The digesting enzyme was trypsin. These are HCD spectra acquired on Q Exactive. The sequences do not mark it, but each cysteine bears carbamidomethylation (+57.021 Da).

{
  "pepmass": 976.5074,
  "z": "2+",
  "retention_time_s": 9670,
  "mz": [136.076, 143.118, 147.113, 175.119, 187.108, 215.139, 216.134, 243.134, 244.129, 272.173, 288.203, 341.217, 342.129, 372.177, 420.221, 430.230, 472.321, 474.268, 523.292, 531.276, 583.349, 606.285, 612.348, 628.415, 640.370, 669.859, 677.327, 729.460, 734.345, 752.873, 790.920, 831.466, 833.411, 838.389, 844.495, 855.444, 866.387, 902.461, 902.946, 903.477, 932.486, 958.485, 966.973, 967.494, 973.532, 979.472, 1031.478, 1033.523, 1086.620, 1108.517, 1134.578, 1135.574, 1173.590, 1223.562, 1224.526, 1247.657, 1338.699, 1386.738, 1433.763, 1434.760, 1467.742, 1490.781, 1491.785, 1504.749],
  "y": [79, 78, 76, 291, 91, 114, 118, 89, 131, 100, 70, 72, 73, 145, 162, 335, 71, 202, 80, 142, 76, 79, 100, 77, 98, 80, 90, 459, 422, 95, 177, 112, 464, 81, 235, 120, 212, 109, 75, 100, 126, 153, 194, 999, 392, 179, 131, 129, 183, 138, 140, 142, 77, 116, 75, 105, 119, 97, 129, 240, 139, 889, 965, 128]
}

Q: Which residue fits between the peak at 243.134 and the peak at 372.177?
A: The two peaks differ by 129.043; this matches glutamate (E), residue mass 129.043.

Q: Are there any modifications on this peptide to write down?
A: Yes. Modification list: deamidation on N10.

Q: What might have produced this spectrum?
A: EIELEDHIEN(+0.98)TGVALIR - 0.99

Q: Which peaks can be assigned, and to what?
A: prec-H2O++ (967.494) | y7 (729.460) | y9 (973.532) | y1 (175.119) | y8 (844.495) | b7 (866.387) | y10 (1086.620) | b8 (979.472) | y14++ (790.920) | b3 (372.177) | y13 (1467.742) | b9 (1108.517) | y15++ (855.444) | y12 (1338.699) | a2 (215.139) | y11++ (612.348) | y16-NH3++ (903.477) | b2 (243.134) | a7 (838.389) | y12++ (669.859) | y6 (628.415) | internal GVAL (341.217) | y4 (472.321) | y2 (288.203)

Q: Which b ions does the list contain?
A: b2, b3, b7, b8 and b9.

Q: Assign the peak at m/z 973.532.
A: m/z 973.532 is due to y9, that is, the last 9 residues (ENTGVALIR), charge 1+.